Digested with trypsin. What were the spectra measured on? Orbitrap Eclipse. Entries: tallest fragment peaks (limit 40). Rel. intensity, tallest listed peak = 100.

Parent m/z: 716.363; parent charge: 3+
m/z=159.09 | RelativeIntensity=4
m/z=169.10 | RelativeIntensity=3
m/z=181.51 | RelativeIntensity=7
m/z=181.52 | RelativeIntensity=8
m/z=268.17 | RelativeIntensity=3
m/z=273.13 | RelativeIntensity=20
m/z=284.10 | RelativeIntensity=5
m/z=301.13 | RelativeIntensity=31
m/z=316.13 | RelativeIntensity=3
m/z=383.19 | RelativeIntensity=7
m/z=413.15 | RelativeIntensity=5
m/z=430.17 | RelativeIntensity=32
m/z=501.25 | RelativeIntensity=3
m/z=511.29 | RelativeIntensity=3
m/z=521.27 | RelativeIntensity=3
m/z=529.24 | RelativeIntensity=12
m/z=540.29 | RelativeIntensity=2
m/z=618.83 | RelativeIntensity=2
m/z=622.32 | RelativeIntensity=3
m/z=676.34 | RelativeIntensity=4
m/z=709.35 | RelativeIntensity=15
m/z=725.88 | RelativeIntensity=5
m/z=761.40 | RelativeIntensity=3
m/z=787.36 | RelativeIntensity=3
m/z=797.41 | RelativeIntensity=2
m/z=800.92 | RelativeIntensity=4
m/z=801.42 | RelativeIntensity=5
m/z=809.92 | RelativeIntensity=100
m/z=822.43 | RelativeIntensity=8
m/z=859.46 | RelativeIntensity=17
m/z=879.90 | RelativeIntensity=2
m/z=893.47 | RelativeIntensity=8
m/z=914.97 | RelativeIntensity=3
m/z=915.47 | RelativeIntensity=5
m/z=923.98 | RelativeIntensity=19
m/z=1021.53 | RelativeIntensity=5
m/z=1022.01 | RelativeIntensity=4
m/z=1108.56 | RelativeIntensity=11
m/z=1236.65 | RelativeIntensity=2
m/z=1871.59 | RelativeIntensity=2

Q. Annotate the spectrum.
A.
ion	m/z
y5	521.27
y6	622.32
y7	709.35
y8	822.43
y9	893.47
y10	1021.53
y11	1108.56
y12	1236.65
y12++	618.83
y13++	676.34
y14++	725.88
y15++	761.40
y16++	809.92
y17++	859.46
y18++	923.98
b2	301.13
b3	430.17
b4	529.24
y16-H2O++	800.92
y18-H2O++	914.97
y18-NH3++	915.47
b2-NH3	284.10
b3-NH3	413.15
a2	273.13
a4	501.25
internal PA	169.10
internal VPA	268.17
internal WE	316.13
internal PAVD	383.19
internal PAVDK	511.29
Imm-W	159.09
y16-H2O++ iso1	801.42

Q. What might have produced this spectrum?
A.
#1 NWEVPAVDKSQAISTSTGTR, probability 0.99

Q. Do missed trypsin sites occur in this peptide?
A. Cleavage was missed after K9, for a total of 1.

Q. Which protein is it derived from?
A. Protein Flattop homolog (CFAP126, A8IVJ1), residues 21 to 40.

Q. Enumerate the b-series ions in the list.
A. b2, b3 and b4.

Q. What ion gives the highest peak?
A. The identity of the m/z 809.92 peak is y16++: the last 16 residues (PAVDKSQAISTSTGTR), charge 2+.